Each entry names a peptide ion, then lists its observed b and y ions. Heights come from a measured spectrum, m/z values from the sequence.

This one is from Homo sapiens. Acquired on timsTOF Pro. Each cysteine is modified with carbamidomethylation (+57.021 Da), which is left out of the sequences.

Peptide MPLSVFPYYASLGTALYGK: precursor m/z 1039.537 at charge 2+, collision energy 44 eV
342.1846	999	b3
367.1976	852	y3
429.2166	697	b4
528.2850	752	b5
675.3535	962	b6
709.3879	504	y7
909.5040	220	y9
980.5411	449	y10
1143.6045	760	y11
1306.6677	358	y12
1369.6860	284	b12

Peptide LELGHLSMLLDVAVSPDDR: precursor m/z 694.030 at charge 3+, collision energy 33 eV
290.1459	506	y2
380.1852	534	y7++
441.2311	806	b8++
497.7731	677	b9++
502.2256	272	y4
589.2576	999	y5
611.8287	944	b11++
661.3629	529	b12++
663.3824	216	b6
688.3260	599	y6
750.4145	396	b7
759.3632	175	y7
858.4316	488	y8
881.4550	295	b8
973.4585	548	y9
994.5390	318	b9
1107.6230	276	b10
1222.6500	483	b11
1392.7555	189	b13

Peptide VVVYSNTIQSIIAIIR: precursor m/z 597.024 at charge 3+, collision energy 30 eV
298.2125	376	b3
472.3242	421	y4
585.4083	999	y5
698.4923	322	y6
763.3985	215	b7
785.5244	148	y7
876.4825	390	b8
913.5829	242	y8
1241.7576	331	y11
1328.7897	103	y12

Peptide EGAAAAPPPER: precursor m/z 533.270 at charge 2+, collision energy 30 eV
258.1085	270	b3
400.1827	485	b5
401.2143	285	y3
471.2198	278	b6
498.2671	359	y4
568.2726	215	b7
595.3198	999	y5
666.3569	570	y6
737.3940	466	y7
808.4312	318	y8
936.4897	81	y10

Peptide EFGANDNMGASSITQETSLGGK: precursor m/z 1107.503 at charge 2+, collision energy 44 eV
261.1557	670	y3
374.2398	138	y4
461.2718	999	y5
519.2198	313	b5
562.3195	388	y6
691.3621	388	y7
819.4207	287	y8
879.3301	526	b8
920.4683	351	y9
1007.3887	191	b10
1033.5524	313	y10
1120.5845	388	y11
1207.6165	234	y12
1278.6536	117	y13
1335.6750	191	y14
1580.7584	478	y16

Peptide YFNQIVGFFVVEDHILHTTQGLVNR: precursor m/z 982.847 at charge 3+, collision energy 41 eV
425.1819	310	b3
553.2405	324	b4
558.3358	385	y5
666.3246	371	b5
694.8915	520	y12++
765.3930	344	b6
816.9263	635	y14++
1025.5487	371	y9
1091.5739	999	y19++
1141.1080	452	y20++
1215.6198	547	b10
1318.7008	310	y23++

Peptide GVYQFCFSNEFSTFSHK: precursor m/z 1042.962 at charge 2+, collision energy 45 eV
448.2191	999	b4
595.2875	350	b5
619.3198	564	y5
706.3519	928	y6
755.3181	551	b6
853.4203	590	y7
1183.5378	428	y10
1232.5040	539	b10
1330.6062	234	y11
1490.6368	428	y12

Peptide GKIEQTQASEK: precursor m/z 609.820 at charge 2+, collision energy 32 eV
299.2078	574	b3
363.1874	617	y3
556.3090	308	b5
562.2831	407	y5
663.3308	500	y6
791.3894	419	y7
856.4523	715	b8
920.4319	999	y8
1033.5160	358	y9

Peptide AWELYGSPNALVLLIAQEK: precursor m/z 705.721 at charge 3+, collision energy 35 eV
258.1237	729	b2
276.1554	533	y2
387.1663	419	b3
404.2140	688	y3
475.2511	547	y4
500.2504	783	b4
588.3351	938	y5
663.3137	169	b5
701.4192	999	y6
807.3672	601	b7
814.5033	540	y7
913.5717	594	y8
1026.6558	446	y9
1089.5000	736	b10
1202.5841	304	b11